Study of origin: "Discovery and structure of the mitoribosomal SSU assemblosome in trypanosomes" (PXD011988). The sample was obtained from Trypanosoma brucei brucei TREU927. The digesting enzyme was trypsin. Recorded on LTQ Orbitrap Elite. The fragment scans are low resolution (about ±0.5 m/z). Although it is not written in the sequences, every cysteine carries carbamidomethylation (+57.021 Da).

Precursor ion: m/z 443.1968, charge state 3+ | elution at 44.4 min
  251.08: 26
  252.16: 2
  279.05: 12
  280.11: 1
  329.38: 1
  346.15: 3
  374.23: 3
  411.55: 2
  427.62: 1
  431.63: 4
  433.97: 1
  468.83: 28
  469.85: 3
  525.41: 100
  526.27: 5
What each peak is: {"y8(2+)": 525.41, "y7(2+)": 468.83, "a2": 251.08, "b2": 279.05, "b3-H2O": 374.23}
Best hit: DYIDYMHWGK
Match confidence: 99%
Modifications: none
Theoretical neutral mass: 1326.5703 Da
Explained intensity: 88%
Cleavages seen: 2 of 9
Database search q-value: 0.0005
Source protein: Enoyl-CoA hydratase/isomerase domain-containing protein (Tb11.01.1910, Q383R4)
Residues: 76-85
Organism: Trypanosoma brucei